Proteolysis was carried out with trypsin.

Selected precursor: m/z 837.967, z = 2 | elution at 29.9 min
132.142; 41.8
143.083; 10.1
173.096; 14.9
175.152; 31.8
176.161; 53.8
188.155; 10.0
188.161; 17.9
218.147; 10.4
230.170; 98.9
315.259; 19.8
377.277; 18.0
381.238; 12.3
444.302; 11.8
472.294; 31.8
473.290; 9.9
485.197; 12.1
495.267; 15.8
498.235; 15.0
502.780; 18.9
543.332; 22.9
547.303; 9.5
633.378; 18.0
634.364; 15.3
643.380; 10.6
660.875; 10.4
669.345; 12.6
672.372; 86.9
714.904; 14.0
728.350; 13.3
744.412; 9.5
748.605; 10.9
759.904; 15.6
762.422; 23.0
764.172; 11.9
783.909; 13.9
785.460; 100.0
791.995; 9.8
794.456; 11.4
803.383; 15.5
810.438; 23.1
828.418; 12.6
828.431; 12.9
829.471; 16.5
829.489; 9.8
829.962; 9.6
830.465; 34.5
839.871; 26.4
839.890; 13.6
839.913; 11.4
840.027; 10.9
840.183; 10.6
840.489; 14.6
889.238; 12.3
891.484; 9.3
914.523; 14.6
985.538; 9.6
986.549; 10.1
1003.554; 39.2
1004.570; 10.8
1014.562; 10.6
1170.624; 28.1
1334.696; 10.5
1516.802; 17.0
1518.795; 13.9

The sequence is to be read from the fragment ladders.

The 2+ precursor at m/z 837.967 corresponds to a neutral mass of 1673.919 Da.

The y series is read from the C-terminus and starts from water plus a proton (19.018):
y? 633.378: +614.360 = a gap, not read here
y? 762.422: +129.044 = E
y? 1003.554: +241.132 = maybe L/I + Q; order not shown
From the last y ion up to MH+: 671.37 = a gap, not read here

b series, reading in from the N-terminus, initial value a proton (1.007):
b2 472.294: +471.287 = maybe E + L/I, after taking off the terminal +229.16; order not shown
b3 543.332: +71.038 = A
b4 672.372: +129.040 = E
b5 785.460: +113.088 = L/I
b? 1170.624: +385.164 = a gap, not read here
How far from the last b ion to MH+ minus water? 486.29 = maybe E + K(+229.16); order not shown

The complement of y 762.422 lies 128.05 from b 785.460: Q
The complement of y 633.378 lies 128.07 from b 1170.624: Q

What the steps support is {471.287}AELQEQ{486.29}; they leave the rest open. Each L may be isoleucine.

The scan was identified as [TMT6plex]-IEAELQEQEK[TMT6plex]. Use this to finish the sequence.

The gap of 471.287 is [TMT6plex]-IE, calculated 471.290.
The gap of 486.29 is EK[TMT6plex], calculated 486.300.
Calculated mass 1673.924 Da; observed 1673.919 Da.

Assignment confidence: firm
Fragment assignments: cleaved tag = 230.17, a1 = 315.26, a2 = 444.30, b2 = 472.29, b3 = 543.33, y3 = 633.38, b4 = 672.37, y4-H2O = 744.41, y4 = 762.42, b5 = 785.46, p-NH3++ = 829.47, y6-H2O = 985.54, y6-NH3 = 986.55, y6 = 1003.55, b8 = 1170.62